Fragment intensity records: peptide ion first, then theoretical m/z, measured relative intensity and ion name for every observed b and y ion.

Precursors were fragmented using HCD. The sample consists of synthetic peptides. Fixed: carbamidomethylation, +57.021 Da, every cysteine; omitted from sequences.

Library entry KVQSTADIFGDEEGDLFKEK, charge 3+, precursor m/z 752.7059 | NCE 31
(147.11 200) "y1"
(228.17 70) "b2"
(276.16 150) "y2"
(332.71 30) "y5^2"
(356.23 140) "b3"
(404.25 300) "y3"
(418.73 60) "y7^2"
(422.23 40) "b8^2"
(443.26 30) "b4"
(483.25 50) "y8^2"
(544.31 50) "b5"
(547.77 80) "y9^2"
(551.32 250) "y4"
(605.29 90) "y10^2"
(615.35 70) "b6"
(633.80 170) "y11^2"
(664.40 220) "y5"
(707.33 200) "y12^2"
(730.37 999) "b7"
(763.87 30) "y13^2"
(779.43 80) "y6"
(836.45 490) "y7"
(843.46 959) "b8"
(907.43 30) "y16^2"
(950.94 50) "y17^2"
(965.49 300) "y8"
(990.53 180) "b9"
(1014.97 90) "y18^2"
(1047.55 70) "b10"
(1064.51 40) "y19^2"
(1094.54 210) "y9"
(1162.57 140) "b11"
(1209.56 130) "y10"
(1266.58 589) "y11"
(1291.62 60) "b12"
(1413.65 230) "y12"

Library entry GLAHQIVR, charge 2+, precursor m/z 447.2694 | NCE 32
(171.11 340) "b2"
(175.12 220) "y1"
(242.15 50) "b3"
(274.19 90) "y2"
(326.70 999) "y5^2"
(362.22 470) "y6^2"
(379.21 90) "b4"
(387.27 260) "y3"
(418.76 70) "y7^2"
(507.27 60) "b5"
(515.33 799) "y4"
(620.35 40) "b6"
(652.39 460) "y5"
(719.42 20) "b7"
(723.43 420) "y6"

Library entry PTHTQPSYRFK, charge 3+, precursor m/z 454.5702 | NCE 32
(147.11 150) "y1"
(168.59 30) "b3^2"
(199.11 80) "b2"
(219.11 40) "b4^2"
(283.14 100) "b5^2"
(294.18 40) "y2"
(336.17 100) "b3"
(399.22 240) "y6^2"
(437.21 80) "b4"
(450.28 90) "y3"
(565.27 120) "b5"
(582.30 70) "y9^2"
(613.35 300) "y4"
(632.83 70) "y10^2"
(700.38 440) "y5"
(797.43 999) "y6"
(925.49 90) "y7"
(1026.54 200) "y8"

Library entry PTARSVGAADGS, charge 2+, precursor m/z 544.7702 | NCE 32
(106.05 140) "y1"
(163.07 80) "y2"
(199.11 70) "b2"
(278.10 330) "y3"
(306.68 50) "b6^2"
(335.19 50) "b7^2"
(349.14 180) "y4"
(370.71 180) "b8^2"
(406.22 110) "b9^2"
(426.25 60) "b4"
(463.74 280) "b10^2"
(492.25 120) "b11^2"
(513.28 30) "b5"
(612.35 160) "b6"
(669.37 210) "b7"
(740.40 639) "b8"
(811.44 999) "b9"
(819.40 50) "y9"
(890.43 140) "y10"
(926.47 160) "b10"
(983.49 90) "b11"
(991.48 210) "y11"

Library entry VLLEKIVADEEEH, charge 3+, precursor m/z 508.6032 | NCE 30
(156.08 470) "y1"
(213.16 599) "b2"
(285.12 160) "y2"
(326.24 60) "b3"
(414.16 70) "y3"
(455.29 40) "b4"
(535.26 589) "y9^2"
(543.20 190) "y4"
(583.38 170) "b5"
(599.78 170) "y10^2"
(656.33 999) "y11^2"
(658.23 270) "y5"
(696.47 170) "b6"
(712.87 529) "y12^2"
(729.27 679) "y6"
(828.34 829) "y7"
(941.42 430) "y8"
(1069.52 100) "y9"

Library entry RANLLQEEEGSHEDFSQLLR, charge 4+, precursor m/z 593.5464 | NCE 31
(175.12 80) "y1"
(284.68 50) "b5^2"
(288.20 50) "y2"
(342.19 200) "b3"
(348.71 10) "b6^2"
(401.29 80) "y3"
(413.23 20) "b7^2"
(455.27 999) "b4"
(529.35 70) "y4"
(568.36 490) "b5"
(572.79 120) "y9^2"
(616.38 90) "y5"
(644.82 150) "y11^2"
(696.42 140) "b6"
(709.34 130) "y12^2"
(763.45 100) "y6"
(773.86 160) "y13^2"
(804.87 40) "b14^2"
(825.46 70) "b7"
(838.38 270) "y14^2"
(878.47 110) "y7"
(902.41 100) "y15^2"
(954.50 10) "b8"
(1007.52 120) "y8"
(1144.57 40) "y9"
(1231.61 10) "y10"
(1288.63 30) "y11"

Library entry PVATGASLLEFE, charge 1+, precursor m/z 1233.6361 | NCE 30
(197.13 310) "b2"
(268.17 689) "b3"
(369.21 609) "b4"
(497.27 999) "b6"
(584.30 929) "b7"
(697.39 799) "b8"
(810.47 569) "b9"
(939.51 729) "b10"

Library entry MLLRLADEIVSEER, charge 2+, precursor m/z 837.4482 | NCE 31
(175.12 529) "y1"
(245.13 120) "b2"
(304.16 629) "y2"
(433.20 40) "y3"
(514.32 140) "b4"
(520.24 40) "y4"
(619.30 50) "y5"
(715.39 40) "y12^2"
(732.39 170) "y6"
(813.47 999) "b7"
(861.43 859) "y7"
(942.51 170) "b8"
(976.46 120) "y8"
(1047.50 160) "y9"
(1055.59 110) "b9"
(1154.66 160) "b10"
(1160.58 280) "y10"
(1370.73 280) "b12"
(1499.78 200) "b13"

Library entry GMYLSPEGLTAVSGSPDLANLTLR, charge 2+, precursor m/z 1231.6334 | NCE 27
(175.12 100) "y1"
(189.07 30) "b2"
(288.20 60) "y2"
(352.13 370) "b3"
(389.25 140) "y3"
(465.22 120) "b4"
(502.33 60) "y4"
(552.25 260) "b5"
(616.38 130) "y5"
(649.30 20) "b6"
(687.41 130) "y6"
(778.34 60) "b7"
(800.50 130) "y7"
(835.37 70) "b8"
(915.53 20) "y8"
(948.45 200) "b9"
(956.01 839) "y19^2"
(999.53 210) "y20^2"
(1012.58 539) "y9"
(1049.50 110) "b10"
(1056.07 40) "y21^2"
(1099.61 160) "y10"
(1120.53 120) "b11"
(1137.60 40) "y22^2"
(1156.63 420) "y11"
(1219.60 180) "b12"
(1243.66 999) "y12"
(1306.63 60) "b13"
(1342.73 400) "y13"
(1363.66 10) "b14"
(1413.77 300) "y14"
(1450.69 60) "b15"
(1514.82 430) "y15"
(1627.90 70) "y16"
(1684.92 140) "y17"
(1813.97 30) "y18"
(1911.02 330) "y19"
(1998.05 80) "y20"

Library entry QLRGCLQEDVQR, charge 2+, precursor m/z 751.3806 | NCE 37
(175.12 679) "y1"
(242.15 100) "b2"
(303.18 100) "y2"
(398.25 110) "b3"
(402.25 969) "y3"
(428.73 30) "b7^2"
(455.27 30) "b4"
(493.25 30) "b8^2"
(517.27 230) "y4"
(550.76 60) "b9^2"
(615.30 50) "b5"
(630.81 60) "y10^2"
(646.32 140) "y5"
(687.35 60) "y11^2"
(728.39 140) "b6"
(774.37 220) "y6"
(856.45 100) "b7"
(887.46 140) "y7"
(985.49 140) "b8"
(1047.49 100) "y8"
(1100.52 999) "b9"
(1104.51 460) "y9"
(1199.58 110) "b10"
(1327.64 90) "b11"

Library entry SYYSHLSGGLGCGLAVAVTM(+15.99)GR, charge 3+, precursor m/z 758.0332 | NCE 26
(175.12 30) "y1"
(232.14 60) "y2"
(375.20 30) "y7^2"
(379.18 80) "y3"
(480.22 280) "y4"
(533.25 30) "b10^2"
(561.76 30) "b11^2"
(579.29 430) "y5"
(641.78 40) "b12^2"
(650.33 999) "y6"
(670.29 280) "b13^2"
(726.83 250) "b14^2"
(749.40 719) "y7"
(751.34 70) "b6"
(762.35 290) "b15^2"
(811.89 100) "b16^2"
(820.43 599) "y8"
(847.40 70) "b17^2"
(933.52 30) "y9"
(952.42 80) "b9"
(990.54 100) "y10"
(1011.50 30) "y20^2"
(1065.50 150) "b10"
(1122.52 110) "b11"
(1282.55 30) "b12"
(1339.57 260) "b13"
(1452.66 40) "b14"
(1523.69 90) "b15"

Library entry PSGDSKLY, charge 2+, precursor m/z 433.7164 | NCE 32
(182.08 999) "y1"
(185.09 420) "b2"
(242.11 70) "b3"
(295.17 220) "y2"
(343.18 130) "b7^2"
(357.14 370) "b4"
(423.26 190) "y3"
(444.17 160) "b5"
(510.29 230) "y4"
(572.27 410) "b6"
(625.32 60) "y5"
(682.34 260) "y6"
(685.35 100) "b7"
(769.37 629) "y7"

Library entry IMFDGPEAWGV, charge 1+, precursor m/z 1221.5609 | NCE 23
(658.32 190) "y6"
(715.34 200) "y7"
(790.34 130) "b7"
(830.37 100) "y8"
(861.38 549) "b8"
(977.44 200) "y9"
(1047.46 999) "b9"
(1104.48 230) "b10"

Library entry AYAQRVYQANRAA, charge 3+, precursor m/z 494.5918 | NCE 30
(235.11 90) "b2"
(431.24 60) "y4"
(502.27 70) "y5"
(524.79 30) "y9^2"
(588.82 170) "y10^2"
(590.30 20) "b5"
(624.33 999) "y11^2"
(630.33 60) "y6"
(689.37 30) "b6"
(705.87 120) "y12^2"
(793.40 30) "y7"